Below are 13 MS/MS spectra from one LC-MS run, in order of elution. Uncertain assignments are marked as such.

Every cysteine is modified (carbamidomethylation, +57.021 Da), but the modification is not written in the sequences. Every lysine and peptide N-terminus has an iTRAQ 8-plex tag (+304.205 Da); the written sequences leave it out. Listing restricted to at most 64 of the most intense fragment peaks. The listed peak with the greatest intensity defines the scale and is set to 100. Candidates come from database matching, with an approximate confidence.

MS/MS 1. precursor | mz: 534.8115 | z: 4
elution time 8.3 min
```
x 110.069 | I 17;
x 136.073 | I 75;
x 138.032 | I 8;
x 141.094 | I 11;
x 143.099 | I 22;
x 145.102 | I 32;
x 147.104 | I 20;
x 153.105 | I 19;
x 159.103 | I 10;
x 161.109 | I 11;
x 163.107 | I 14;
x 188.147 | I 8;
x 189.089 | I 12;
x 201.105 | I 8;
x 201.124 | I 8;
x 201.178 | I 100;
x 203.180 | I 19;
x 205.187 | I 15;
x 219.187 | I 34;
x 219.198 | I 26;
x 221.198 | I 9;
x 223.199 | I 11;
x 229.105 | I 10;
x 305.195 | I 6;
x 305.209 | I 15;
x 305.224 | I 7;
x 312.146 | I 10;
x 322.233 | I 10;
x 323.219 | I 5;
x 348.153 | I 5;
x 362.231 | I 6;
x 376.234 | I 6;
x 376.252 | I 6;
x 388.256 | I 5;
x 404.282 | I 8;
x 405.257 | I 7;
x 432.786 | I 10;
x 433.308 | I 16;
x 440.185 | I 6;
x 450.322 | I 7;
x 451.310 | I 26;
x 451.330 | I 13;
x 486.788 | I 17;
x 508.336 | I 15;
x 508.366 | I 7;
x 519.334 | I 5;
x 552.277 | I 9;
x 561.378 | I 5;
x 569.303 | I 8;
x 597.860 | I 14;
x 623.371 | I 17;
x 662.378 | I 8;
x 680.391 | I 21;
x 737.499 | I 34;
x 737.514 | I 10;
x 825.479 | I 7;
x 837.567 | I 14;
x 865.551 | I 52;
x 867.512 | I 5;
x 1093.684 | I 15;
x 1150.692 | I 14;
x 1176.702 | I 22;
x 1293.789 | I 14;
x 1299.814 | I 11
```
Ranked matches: {"KQPMTVYGDGK": "very high, 98%"}
Cleavages seen: 8 of 10 | Neutral mass: 2135.217 Da | Residues the ladder does not order: Q2-M4
Peaks accounted for: 433.308 y(1)-H2O, 451.310 y(1), 508.336 y(2), 597.860 b(5)++, 623.371 y(3), 662.378 y(4)-H2O, 680.391 y(4), 737.514 b(1), 837.567 a(2), 1093.684 b(4), 1176.702 b(5)-H2O, 1293.789 b(6)

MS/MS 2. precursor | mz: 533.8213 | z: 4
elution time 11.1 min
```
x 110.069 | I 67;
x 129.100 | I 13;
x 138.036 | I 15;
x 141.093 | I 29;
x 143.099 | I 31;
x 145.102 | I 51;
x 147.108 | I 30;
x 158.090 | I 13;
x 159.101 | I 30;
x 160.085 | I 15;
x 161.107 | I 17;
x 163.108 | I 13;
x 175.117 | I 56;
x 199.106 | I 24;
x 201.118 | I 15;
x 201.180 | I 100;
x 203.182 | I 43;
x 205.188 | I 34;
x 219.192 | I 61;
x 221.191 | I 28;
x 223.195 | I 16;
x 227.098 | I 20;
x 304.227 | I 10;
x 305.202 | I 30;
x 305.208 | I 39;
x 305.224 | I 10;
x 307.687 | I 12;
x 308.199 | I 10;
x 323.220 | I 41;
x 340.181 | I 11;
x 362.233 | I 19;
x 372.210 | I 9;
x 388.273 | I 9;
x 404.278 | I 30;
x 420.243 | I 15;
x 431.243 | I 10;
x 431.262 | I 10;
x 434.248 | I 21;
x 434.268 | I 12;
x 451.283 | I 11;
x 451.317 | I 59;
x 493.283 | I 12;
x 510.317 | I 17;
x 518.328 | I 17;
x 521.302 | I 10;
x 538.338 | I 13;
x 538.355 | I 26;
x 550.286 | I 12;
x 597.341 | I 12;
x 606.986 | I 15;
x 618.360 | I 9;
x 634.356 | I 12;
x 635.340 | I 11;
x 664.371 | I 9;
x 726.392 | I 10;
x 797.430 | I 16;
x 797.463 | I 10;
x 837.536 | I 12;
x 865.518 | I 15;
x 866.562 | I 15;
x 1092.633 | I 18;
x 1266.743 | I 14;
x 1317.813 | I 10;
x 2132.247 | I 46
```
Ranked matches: {"EKPELLAESPVRR": "high, 90%"}
Cleavages seen: 6 of 12 | Neutral mass: 2131.256 Da | Residues the ladder does not order: P3-E4, L5-A7, S9-R12
Peaks accounted for: 158.090 y(1)-NH3, 175.117 y(1), 305.208 cleaved tag, 307.687 y(5)++, 372.210 y(6)++, 434.248 b(1), 510.317 y(4)-NH3, 597.341 y(5)-NH3, 726.392 y(6)-NH3, 797.430 y(7)-NH3, 866.562 b(2), 1092.633 b(4), 2132.247 parent

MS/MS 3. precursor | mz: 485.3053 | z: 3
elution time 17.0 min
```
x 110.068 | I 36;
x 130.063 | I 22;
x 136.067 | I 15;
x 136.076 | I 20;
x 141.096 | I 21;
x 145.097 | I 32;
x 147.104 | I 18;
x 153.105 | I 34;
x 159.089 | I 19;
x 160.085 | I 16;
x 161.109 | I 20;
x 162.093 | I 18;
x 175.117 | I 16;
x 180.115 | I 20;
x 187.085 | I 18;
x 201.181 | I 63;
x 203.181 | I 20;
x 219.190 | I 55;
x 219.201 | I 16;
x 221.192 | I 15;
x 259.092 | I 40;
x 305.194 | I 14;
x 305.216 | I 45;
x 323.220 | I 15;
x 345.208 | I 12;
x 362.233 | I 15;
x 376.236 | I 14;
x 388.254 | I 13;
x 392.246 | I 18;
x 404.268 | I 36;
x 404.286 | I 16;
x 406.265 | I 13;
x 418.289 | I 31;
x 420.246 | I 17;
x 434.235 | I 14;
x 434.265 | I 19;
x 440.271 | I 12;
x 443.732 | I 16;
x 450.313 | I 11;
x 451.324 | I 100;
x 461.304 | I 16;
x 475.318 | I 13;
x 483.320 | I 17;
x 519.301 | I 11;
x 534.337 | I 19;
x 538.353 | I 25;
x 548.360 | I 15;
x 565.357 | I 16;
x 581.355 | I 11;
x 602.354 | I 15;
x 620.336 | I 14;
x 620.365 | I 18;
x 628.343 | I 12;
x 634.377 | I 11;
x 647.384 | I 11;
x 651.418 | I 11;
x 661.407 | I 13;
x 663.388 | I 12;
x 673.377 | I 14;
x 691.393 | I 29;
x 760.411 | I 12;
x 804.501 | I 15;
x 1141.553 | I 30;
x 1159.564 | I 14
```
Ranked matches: unknown
Neutral mass: 1452.894 Da

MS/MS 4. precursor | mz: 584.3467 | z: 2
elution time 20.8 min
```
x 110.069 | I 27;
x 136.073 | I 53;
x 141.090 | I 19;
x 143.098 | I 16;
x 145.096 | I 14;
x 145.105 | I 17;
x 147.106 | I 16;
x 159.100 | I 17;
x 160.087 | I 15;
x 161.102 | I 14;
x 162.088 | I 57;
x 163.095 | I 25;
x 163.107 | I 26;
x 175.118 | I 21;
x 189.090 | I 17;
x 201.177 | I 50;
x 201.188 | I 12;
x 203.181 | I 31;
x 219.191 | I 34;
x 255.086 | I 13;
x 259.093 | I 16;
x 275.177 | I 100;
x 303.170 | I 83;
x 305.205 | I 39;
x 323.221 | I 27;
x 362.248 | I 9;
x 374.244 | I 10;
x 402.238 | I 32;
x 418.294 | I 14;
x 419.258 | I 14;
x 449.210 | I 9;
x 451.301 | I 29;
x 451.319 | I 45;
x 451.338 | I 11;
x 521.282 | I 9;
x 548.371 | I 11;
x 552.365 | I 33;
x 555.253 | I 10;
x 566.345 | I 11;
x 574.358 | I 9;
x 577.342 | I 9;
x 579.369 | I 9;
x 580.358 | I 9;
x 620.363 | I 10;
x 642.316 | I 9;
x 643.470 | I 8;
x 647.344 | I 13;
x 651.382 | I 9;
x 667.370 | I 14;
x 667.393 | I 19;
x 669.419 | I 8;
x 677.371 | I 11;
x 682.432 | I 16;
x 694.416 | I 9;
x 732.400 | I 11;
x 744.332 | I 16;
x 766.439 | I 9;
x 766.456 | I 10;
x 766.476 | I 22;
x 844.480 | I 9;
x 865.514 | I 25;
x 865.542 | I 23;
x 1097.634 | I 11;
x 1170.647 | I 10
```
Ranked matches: unassigned
Neutral mass: 1166.679 Da

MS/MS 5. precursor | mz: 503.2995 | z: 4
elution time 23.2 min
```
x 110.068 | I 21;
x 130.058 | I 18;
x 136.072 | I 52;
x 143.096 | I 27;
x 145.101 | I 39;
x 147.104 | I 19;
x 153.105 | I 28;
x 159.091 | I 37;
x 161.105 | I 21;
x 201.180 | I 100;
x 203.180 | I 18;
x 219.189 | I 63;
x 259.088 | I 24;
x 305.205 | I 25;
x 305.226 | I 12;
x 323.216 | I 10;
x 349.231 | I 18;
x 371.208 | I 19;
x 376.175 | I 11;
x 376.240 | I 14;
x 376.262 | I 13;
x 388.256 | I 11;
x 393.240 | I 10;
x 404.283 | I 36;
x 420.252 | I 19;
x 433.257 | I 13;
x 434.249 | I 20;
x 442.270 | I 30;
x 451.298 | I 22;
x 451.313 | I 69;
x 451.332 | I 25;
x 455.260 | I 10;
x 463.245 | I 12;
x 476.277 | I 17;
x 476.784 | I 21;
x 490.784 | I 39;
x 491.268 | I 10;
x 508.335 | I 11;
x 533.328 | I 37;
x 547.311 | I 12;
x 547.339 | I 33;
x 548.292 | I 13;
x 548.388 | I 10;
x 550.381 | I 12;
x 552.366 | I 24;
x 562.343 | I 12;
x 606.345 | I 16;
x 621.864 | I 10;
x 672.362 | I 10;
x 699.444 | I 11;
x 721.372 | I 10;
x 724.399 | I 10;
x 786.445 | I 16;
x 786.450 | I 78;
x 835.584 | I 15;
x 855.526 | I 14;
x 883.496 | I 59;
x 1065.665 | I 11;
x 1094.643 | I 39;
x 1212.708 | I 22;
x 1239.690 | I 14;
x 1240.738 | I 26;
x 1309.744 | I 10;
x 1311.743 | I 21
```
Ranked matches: {"NRPNPPIFAFTK": "low, 60%"}
Neutral mass: 2009.169 Da
Peaks accounted for: 433.257 b(5)-H2O++, 451.313 y(1), 455.260 internal PPIF, 490.784 b(6)++, 552.366 y(2), 699.444 y(3), 786.450 b(4), 883.496 b(5), 1311.743 b(9)

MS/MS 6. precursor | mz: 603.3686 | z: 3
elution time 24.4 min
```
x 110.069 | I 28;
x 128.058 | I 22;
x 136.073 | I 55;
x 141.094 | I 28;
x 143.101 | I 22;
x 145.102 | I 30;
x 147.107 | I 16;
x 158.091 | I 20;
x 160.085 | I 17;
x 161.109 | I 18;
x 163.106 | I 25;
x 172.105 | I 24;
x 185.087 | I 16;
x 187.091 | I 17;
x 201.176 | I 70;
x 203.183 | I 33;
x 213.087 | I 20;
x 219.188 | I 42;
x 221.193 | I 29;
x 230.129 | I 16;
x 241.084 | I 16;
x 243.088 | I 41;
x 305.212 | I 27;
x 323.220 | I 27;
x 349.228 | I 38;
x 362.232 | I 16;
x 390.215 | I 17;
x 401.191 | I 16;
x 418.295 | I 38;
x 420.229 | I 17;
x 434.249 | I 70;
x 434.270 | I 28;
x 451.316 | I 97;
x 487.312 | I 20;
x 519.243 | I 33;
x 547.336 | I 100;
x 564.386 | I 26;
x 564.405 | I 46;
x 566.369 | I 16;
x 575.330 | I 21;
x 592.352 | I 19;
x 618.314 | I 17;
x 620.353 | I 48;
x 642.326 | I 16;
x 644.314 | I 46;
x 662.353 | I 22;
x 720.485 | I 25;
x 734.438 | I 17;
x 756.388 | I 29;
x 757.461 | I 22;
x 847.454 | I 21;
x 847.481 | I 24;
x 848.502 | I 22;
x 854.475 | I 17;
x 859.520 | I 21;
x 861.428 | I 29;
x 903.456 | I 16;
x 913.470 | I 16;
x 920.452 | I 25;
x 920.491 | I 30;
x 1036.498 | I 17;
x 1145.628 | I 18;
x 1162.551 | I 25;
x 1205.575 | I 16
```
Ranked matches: {"EIPITTEGVIK": "high, 90%"}
Cleavages seen: 7 of 10 | Neutral mass: 1807.084 Da | Residues the ladder does not order: P3-I4, T5-E7
Peaks accounted for: 305.212 cleaved tag, 434.249 b(1), 451.316 y(1), 547.336 b(2), 564.405 y(2), 720.485 y(4), 757.461 b(4), 1145.628 b(8)

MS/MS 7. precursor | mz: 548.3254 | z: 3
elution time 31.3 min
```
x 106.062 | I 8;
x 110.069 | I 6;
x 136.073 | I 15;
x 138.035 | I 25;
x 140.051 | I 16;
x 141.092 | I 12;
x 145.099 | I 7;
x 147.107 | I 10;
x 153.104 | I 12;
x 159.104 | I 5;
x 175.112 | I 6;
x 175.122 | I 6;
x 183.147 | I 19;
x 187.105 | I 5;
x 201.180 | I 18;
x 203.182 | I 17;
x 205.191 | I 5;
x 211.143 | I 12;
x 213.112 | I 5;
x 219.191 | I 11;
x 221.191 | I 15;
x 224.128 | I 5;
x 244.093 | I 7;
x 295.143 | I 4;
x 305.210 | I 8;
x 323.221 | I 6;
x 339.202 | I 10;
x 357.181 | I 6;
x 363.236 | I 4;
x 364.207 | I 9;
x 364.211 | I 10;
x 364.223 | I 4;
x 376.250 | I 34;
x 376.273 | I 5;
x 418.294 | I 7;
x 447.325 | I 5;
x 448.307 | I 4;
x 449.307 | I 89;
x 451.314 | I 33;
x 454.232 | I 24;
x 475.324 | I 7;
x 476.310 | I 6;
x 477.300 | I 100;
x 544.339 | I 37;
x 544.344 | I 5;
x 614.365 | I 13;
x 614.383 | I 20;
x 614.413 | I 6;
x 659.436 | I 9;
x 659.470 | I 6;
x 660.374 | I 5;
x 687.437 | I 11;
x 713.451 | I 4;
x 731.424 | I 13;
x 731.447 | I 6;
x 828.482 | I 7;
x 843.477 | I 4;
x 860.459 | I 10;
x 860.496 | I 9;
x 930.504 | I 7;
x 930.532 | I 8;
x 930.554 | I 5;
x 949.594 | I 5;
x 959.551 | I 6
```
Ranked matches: {"LLQRDYVK": "low, 55%"}
Neutral mass: 1641.954 Da
Peaks accounted for: 136.073 imm Y, 305.210 cleaved tag, 418.294 b(1), 451.314 y(1), 659.436 b(3), 713.451 y(3), 828.482 y(4), 930.554 b(5)

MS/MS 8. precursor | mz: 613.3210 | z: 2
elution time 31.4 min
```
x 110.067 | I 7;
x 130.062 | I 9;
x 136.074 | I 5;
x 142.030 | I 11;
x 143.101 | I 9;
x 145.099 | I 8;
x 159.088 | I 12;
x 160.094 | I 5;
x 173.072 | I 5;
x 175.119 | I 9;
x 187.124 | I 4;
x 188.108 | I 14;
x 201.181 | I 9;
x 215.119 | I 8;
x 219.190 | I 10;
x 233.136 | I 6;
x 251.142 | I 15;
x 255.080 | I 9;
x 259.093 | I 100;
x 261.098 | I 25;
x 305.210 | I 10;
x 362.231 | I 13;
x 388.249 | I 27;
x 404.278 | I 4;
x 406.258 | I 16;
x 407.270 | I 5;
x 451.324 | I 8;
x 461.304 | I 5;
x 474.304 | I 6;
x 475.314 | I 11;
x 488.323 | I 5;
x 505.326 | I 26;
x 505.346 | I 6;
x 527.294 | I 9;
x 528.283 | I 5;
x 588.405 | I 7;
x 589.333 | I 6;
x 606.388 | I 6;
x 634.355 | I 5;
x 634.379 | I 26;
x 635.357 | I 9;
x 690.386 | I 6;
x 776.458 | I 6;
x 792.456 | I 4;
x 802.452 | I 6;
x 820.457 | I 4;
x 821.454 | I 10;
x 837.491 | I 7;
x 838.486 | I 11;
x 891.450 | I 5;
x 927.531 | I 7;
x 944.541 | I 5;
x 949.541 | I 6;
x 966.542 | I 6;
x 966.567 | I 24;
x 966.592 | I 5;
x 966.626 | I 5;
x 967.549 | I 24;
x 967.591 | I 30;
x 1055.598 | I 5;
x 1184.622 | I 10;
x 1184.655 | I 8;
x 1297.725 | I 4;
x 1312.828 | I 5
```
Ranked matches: no confident match
Neutral mass: 1224.627 Da

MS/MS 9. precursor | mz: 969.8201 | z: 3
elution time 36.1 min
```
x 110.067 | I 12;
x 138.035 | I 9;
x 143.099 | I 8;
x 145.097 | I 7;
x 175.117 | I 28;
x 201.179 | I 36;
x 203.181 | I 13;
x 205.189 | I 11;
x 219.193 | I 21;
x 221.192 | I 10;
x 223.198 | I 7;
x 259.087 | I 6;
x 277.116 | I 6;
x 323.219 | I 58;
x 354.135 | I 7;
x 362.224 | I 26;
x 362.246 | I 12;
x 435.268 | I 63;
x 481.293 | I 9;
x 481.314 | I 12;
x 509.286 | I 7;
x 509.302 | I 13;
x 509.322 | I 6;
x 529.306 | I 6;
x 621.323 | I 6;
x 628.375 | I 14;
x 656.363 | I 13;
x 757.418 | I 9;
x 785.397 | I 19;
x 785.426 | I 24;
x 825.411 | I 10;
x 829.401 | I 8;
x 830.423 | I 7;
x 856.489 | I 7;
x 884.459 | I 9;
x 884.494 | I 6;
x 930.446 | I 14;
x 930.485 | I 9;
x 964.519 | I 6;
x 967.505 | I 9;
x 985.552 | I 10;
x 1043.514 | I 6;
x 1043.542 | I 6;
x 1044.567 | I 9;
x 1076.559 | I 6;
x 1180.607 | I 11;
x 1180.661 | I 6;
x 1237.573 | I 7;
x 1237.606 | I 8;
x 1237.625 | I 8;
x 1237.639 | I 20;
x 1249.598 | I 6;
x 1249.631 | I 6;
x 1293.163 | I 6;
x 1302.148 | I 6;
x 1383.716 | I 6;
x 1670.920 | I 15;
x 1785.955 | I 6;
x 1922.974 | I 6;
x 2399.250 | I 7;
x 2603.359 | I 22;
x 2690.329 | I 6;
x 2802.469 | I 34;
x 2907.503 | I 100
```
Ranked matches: no peptide assigned
Neutral mass: 2906.438 Da

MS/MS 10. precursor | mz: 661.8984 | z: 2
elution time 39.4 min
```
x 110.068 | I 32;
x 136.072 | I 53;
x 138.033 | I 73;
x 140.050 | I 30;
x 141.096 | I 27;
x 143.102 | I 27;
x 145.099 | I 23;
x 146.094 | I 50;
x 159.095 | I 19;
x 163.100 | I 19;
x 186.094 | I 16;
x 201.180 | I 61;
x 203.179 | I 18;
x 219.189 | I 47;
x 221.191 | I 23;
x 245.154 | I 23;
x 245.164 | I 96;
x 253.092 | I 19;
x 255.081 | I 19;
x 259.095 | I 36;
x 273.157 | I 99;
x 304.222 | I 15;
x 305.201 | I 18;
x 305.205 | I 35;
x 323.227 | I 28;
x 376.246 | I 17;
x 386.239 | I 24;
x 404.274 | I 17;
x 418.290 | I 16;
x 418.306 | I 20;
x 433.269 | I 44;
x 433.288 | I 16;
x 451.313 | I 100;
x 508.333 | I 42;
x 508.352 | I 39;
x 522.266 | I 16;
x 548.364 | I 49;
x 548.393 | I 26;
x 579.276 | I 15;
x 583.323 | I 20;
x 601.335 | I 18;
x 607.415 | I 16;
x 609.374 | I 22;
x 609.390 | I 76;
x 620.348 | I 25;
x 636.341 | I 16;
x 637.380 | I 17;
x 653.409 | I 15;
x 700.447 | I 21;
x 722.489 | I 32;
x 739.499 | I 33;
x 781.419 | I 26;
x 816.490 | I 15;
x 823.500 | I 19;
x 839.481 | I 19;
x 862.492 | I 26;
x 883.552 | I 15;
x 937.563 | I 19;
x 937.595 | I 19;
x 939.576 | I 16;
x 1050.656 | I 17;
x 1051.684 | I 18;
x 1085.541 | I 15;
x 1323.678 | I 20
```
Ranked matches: unassigned
Neutral mass: 1321.782 Da

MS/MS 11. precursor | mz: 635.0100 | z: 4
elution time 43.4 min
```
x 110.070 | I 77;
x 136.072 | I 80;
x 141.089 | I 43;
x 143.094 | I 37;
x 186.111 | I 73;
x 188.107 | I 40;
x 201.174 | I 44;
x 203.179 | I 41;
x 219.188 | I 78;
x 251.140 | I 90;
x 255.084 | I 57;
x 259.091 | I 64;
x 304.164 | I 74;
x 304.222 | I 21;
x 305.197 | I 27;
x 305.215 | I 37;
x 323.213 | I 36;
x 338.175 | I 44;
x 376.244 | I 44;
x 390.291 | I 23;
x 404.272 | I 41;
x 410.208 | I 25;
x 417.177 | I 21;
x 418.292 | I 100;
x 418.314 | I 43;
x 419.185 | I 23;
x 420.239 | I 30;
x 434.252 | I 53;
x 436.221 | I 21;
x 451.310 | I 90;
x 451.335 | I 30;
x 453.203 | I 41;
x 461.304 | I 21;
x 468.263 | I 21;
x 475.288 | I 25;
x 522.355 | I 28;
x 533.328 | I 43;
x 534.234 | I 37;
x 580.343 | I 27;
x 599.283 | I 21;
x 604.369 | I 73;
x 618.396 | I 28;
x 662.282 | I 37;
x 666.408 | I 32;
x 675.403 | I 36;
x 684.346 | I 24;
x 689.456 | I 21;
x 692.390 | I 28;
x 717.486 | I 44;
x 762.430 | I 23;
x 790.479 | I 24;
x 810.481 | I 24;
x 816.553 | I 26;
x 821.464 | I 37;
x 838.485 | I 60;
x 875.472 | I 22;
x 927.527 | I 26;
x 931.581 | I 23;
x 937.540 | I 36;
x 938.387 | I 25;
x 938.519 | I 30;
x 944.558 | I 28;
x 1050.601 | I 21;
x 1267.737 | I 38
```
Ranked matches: no reliable match
Neutral mass: 2536.011 Da

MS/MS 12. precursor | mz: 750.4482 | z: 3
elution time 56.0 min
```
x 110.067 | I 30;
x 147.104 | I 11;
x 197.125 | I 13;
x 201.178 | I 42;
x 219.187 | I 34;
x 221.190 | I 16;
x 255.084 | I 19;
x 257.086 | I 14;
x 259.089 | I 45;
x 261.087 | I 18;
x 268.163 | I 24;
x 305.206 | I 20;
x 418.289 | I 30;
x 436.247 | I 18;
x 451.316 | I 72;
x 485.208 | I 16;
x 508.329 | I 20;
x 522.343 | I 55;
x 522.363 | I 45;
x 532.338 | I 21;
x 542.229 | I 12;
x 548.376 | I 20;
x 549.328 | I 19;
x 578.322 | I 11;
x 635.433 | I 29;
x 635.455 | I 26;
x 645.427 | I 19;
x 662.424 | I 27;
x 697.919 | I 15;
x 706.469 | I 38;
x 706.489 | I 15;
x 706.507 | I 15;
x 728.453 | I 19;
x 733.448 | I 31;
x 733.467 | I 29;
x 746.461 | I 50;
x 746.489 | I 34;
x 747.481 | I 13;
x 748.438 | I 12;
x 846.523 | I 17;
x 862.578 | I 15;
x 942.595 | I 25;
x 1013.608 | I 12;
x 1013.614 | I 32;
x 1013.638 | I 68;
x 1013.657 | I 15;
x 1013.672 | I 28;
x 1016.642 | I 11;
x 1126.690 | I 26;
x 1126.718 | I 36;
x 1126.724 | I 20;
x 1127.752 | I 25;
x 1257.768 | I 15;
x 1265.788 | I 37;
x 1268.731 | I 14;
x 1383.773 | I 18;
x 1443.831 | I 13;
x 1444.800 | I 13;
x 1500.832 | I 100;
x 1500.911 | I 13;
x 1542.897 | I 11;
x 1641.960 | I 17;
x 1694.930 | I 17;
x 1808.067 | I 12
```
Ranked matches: {"INLTPVALMEGVALAK with an M+1 precursor": "high, 90%"}
Cleavages seen: 14 of 15 | Neutral mass: 2248.323 Da (M+1 peak) | Residues the ladder does not order: P5-V6
Peaks accounted for: 418.289 b(1), 451.316 y(1), 522.363 y(2), 532.338 b(2), 635.433 y(3), 645.427 b(3), 706.469 y(4), 728.453 b(4)-H2O, 746.461 b(4), 862.578 y(6), 942.595 b(6), 1013.638 b(7), 1126.718 b(8), 1257.768 b(9), 1443.831 b(11), 1542.897 b(12)

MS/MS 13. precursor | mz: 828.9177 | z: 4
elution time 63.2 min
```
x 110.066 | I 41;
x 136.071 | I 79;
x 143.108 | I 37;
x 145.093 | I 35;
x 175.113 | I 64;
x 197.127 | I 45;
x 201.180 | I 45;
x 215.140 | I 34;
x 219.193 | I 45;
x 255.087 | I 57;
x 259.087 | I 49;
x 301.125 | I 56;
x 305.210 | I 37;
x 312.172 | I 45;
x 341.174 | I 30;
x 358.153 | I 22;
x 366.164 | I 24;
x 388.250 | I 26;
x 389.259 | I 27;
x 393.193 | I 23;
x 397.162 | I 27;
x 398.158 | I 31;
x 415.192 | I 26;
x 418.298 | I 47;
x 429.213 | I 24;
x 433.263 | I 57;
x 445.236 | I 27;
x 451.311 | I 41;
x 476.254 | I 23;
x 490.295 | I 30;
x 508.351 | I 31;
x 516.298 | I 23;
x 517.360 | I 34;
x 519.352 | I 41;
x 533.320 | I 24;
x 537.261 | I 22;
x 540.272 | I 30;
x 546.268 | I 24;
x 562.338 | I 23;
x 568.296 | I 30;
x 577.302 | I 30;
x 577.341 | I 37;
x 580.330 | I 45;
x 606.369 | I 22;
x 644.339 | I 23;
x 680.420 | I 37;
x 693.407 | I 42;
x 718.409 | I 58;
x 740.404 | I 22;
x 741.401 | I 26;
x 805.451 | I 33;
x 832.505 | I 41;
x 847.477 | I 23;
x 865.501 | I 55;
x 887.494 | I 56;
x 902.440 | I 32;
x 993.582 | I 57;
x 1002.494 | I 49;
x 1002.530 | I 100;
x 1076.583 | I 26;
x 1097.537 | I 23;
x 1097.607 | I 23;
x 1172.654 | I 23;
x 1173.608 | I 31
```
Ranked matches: not identified
Neutral mass: 3311.642 Da

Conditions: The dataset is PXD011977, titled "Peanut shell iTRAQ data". Species: Arachis hypogaea. The sample: run type: fraction series; material: shell; extract: high-pH reversed-phase peptide fraction; itraq channels: mixed treatment conditions. Cleaved with trypsin. Instrument of acquisition: TripleTOF 5600.